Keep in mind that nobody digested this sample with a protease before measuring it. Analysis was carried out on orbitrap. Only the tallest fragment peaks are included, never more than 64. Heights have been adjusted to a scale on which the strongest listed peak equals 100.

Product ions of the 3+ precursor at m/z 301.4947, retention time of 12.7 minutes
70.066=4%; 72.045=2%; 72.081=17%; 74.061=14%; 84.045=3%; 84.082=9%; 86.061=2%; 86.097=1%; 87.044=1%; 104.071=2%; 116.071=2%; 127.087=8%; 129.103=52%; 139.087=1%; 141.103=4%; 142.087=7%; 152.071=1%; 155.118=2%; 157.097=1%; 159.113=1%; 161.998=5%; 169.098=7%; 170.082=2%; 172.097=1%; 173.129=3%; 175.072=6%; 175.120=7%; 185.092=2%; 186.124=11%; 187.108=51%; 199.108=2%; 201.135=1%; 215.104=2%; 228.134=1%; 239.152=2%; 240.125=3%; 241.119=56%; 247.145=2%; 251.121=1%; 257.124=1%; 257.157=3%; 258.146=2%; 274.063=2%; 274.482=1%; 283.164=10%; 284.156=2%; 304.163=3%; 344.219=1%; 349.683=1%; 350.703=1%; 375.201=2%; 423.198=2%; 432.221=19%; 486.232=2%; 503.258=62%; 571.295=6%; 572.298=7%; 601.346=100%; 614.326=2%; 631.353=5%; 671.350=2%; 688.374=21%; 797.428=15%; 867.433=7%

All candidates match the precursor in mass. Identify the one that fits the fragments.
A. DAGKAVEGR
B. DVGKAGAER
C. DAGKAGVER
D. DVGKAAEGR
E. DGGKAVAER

Candidate B, DVGKAGAER. Totals of matched b and y ions: 1 for A, 8 for B, 2 for C, 6 for D and 4 for E.

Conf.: near certain
Peak assignments:
- 72.081: Imm-V
- 84.045: Imm-E-H2O
- 84.082: Imm-K-NH3
- 175.120: y1
- 187.108: a2
- 215.104: b2
- 304.163: y2
- 375.201: y3
- 432.221: y4
- 486.232: y5-NH3
- 503.258: y5
- 614.326: y6-NH3
- 631.353: y6
- 671.350: y7-NH3
- 688.374: y7